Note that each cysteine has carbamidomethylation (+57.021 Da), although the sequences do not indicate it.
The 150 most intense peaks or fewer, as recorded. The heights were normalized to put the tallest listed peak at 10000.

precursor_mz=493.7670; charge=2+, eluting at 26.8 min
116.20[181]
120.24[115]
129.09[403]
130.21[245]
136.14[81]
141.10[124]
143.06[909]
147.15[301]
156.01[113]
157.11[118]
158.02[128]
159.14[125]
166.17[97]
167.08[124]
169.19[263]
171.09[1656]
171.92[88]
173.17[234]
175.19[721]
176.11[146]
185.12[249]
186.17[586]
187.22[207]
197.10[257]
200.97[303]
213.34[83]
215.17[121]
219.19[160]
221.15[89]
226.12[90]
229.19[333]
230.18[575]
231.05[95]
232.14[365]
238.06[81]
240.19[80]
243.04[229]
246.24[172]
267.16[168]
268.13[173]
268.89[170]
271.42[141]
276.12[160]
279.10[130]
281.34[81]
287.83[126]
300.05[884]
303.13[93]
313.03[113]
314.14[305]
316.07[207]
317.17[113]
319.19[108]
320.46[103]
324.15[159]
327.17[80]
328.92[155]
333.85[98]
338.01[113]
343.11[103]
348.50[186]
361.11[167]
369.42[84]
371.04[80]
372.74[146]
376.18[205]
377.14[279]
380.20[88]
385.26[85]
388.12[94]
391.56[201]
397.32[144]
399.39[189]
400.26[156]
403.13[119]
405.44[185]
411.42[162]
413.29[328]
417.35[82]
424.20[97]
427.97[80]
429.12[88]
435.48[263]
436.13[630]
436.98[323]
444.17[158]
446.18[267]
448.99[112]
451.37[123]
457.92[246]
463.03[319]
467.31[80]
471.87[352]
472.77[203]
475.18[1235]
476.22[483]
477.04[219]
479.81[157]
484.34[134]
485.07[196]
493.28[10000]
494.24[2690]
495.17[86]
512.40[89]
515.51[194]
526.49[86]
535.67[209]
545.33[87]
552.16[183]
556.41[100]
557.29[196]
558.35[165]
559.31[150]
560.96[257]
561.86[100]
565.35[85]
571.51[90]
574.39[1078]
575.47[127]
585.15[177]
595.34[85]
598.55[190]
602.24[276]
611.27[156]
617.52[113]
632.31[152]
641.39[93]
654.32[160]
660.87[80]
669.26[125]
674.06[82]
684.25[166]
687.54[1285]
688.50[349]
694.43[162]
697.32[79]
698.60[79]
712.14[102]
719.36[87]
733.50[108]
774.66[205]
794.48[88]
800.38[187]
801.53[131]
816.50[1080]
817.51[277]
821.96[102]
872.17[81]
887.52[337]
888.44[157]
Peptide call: VAELVNEGR
Conf.: 99%
PTMs: none | Molecular formula: C41H71N13O15 | Calculated mass: 985.5193 Da | Explained intensity: 25% | Cleavages seen: 8 of 8 | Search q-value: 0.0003 | Precursor neutral mass: 985.519 Da
Fragment assignments: 143.06: a2; 157.11: y1-18; 171.09: b2; 175.19: y1; 215.17: y2-17; 232.14: y2; 361.11: y3; 413.29: b4; 475.18: y4; 476.22: y4 iso1; 485.07: precursor-18^2; 512.40: b5; 556.41: y5-18; 557.29: y5-17; 574.39: y5; 575.47: y5 iso1; 687.54: y6; 688.50: y6 iso1; 794.48: b8-18; 816.50: y7; 817.51: y7 iso1; 887.52: y8; 888.44: y8 iso1

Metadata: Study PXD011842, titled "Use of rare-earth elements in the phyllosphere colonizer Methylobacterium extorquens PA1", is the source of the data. Sample organism: Methylorubrum extorquens PA1. Digested with trypsin. Spectra were acquired by HCD fragmentation; the instrument was Orbitrap Fusion. MS2 resolution: low (0.5 m/z tolerance).